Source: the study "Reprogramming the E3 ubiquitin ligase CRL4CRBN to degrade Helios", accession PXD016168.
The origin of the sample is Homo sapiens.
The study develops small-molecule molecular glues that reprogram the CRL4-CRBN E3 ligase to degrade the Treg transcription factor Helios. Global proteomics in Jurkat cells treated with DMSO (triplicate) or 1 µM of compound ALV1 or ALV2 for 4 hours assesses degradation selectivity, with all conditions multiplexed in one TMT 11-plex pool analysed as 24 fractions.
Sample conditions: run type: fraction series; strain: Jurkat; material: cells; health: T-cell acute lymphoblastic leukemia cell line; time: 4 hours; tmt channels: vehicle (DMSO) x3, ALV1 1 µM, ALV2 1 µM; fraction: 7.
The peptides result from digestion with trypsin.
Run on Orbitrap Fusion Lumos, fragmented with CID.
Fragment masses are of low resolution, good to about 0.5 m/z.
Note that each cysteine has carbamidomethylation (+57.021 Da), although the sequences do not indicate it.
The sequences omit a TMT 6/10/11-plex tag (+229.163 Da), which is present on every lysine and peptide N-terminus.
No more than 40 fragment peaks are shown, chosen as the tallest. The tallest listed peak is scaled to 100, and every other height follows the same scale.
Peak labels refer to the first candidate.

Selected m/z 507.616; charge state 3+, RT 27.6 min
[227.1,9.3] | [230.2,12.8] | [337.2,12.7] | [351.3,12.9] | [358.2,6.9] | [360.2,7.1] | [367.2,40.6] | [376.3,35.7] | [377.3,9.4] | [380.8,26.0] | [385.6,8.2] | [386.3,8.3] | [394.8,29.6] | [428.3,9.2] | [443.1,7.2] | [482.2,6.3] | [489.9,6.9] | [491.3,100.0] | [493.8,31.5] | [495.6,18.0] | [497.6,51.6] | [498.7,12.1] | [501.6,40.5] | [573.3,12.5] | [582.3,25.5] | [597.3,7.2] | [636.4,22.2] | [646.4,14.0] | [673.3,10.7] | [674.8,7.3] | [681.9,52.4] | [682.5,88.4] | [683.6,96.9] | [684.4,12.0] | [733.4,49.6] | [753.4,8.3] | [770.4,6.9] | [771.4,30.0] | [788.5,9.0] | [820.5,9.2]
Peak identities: 733.4 [y4] | 367.2 [y4^2] | 501.6 [p-18^3] | 376.3 [y1] | 394.8 [b5^2] | 636.4 [y3] | 351.3 [b4^2] | 573.3 [b8^2] | 377.3 [y1 13C] | 820.5 [y5] | 788.5 [b5] | 386.3 [b1] | 443.1 [b6^2] | 597.3 [b3-17] | 770.4 [b5-18]
First choice: RPMSSPEMK
Match probability: 0.99
Modified residues: only the fixed ones
Calculated monoisotopic mass: 1519.8257 Da
Explained intensity: 31%
Backbone bonds with an ion: 5 of 8
Source protein: Host cell factor 1 (HCFC1, P51610)
Residues: 2016-2024
Protein's organism: Homo sapiens
Order not shown by the fragments: P2-S4, E7-M8